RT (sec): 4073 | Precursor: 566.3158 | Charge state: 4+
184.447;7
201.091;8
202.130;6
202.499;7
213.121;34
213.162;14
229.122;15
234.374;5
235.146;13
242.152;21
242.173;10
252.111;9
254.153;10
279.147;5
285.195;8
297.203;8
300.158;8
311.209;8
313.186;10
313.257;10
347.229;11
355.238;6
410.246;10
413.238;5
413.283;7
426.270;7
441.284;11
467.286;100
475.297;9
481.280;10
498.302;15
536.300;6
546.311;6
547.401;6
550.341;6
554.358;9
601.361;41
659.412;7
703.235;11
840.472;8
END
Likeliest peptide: (+57.02)-KVAAALVEAVNHIDDIAGALSK, very low
Neutral mass: 2261.234 Da
Fragment matches: 347.229 y3; 659.412 y7; 285.195 b2; 498.302 b5; 410.246 b4-NH3; 481.280 b5-NH3

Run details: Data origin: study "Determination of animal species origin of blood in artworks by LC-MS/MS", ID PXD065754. Experimental condition: extract: tryptic peptide digest. Proteolysis: trypsin. Spectra from timsTOF HT.